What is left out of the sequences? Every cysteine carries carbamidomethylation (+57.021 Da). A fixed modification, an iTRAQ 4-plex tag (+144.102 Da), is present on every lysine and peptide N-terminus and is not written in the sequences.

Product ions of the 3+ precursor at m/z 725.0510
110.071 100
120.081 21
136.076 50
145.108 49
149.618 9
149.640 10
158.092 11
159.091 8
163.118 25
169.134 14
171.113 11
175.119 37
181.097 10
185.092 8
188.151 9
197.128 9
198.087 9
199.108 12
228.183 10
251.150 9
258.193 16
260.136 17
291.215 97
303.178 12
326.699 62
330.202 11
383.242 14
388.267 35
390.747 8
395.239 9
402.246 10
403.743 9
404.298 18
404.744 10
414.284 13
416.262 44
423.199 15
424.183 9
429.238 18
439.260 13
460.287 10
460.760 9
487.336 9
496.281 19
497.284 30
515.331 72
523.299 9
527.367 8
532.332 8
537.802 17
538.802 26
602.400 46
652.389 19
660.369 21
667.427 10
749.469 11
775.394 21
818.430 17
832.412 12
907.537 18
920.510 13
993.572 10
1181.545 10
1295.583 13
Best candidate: SAIVHLINYQDDAELATR
Confidence: secure
Modifications: only the fixed ones
Chemical formula: C92[13C]3H153N26[15N]O31
Calculated monoisotopic mass: 2172.1297 Da
Precursor error: +0.7 ppm
Explained intensity: 46%
Cleavages seen: 11 of 17
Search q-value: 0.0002
From protein: Junction plakoglobin (Jup, Q02257)
Observed mass: 2172.131 Da
Stretches of unproven order: S1-A2, Y9-D11, A13-E14, L15-T17
Assignments: y1 +R (175.119) | y4 +LAT (460.287) | y6 +AE (660.369) | y7 +D (775.394) | y10 +YQD (1181.545) | y11 +N (1295.583) | b2 +SA (303.178) | b3 +I (416.262) | b4 +V (515.331) | b5 +H (652.389) | b5^2 (326.699) | b6^2 +L (383.242) | y1-NH3 (158.092) | a3 (388.267) | a4 (487.336) | HL internal (251.150) | immonium H (110.071) | immonium Y (136.076) | intact tag (145.108)

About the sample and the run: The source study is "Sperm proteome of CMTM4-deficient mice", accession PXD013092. This one is from Mus musculus. Conditions of this sample: material: sperm; itraq mix: Cmtm4 knockout and wild type. Protease: trypsin. These spectra were measured on Q Exactive.